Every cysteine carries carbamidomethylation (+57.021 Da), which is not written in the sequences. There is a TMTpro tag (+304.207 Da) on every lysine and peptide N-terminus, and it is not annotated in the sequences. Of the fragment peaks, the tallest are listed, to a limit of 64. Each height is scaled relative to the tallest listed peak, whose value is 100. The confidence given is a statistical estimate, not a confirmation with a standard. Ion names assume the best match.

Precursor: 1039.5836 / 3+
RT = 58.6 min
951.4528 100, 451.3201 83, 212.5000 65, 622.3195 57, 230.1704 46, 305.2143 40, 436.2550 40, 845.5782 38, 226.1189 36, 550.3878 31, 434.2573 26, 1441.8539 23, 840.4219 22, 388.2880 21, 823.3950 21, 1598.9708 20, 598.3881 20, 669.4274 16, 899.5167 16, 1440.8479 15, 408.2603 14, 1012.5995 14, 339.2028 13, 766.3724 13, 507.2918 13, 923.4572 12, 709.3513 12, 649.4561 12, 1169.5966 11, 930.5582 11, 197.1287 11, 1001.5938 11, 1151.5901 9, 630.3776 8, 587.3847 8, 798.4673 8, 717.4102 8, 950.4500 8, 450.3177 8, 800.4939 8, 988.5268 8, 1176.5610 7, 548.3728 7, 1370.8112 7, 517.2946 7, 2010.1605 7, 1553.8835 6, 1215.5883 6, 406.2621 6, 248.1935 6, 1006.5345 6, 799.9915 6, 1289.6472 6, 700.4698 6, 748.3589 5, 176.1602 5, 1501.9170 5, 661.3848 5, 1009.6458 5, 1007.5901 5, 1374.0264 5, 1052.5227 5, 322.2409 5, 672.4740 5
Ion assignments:
  951.4528 b7
  451.3201 y1
  622.3195 b3
  305.2143 intact tag
  436.2550 b1
  226.1189 int. QP
  823.3950 b6
  1598.9708 y9
  598.3881 y2
  669.4274 y3
  899.5167 y5
  408.2603 a1
  1012.5995 y6
  339.2028 int. PQL
  766.3724 b5
  507.2918 b2
  923.4572 a7
  709.3513 b4
  930.5582 int. PGKLTE
  587.3847 int. PGK
  798.4673 y4
  800.4939 y9++ isotope
  1176.5610 b9
  799.9915 y9++
  1289.6472 b10
  700.4698 int. PGKL
  748.3589 b5-H2O
  1501.9170 y8
Shortlist: {"MADSGGQPQLTQPGKLTEAFK": "99%"}
Formula: C119[13C]21H229N29[15N]6O41S
Mass error: +4.2 ppm
Cleavages seen: 17 of 20
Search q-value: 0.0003
Protein match: Protein NDRG2 (Ndrg2, Q8VBU2)
Protein positions: 288-308
Protein's organism: Rattus norvegicus
Precursor neutral mass: 3115.729 Da
Residues the ladder does not order: P8-Q9, T11-Q12, G14-K15

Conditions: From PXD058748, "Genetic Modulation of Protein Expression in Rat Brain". Organism of origin: Rattus norvegicus. Sample details: material: whole brain. Protease for the digest: trypsin. Setup: Orbitrap Fusion, HCD.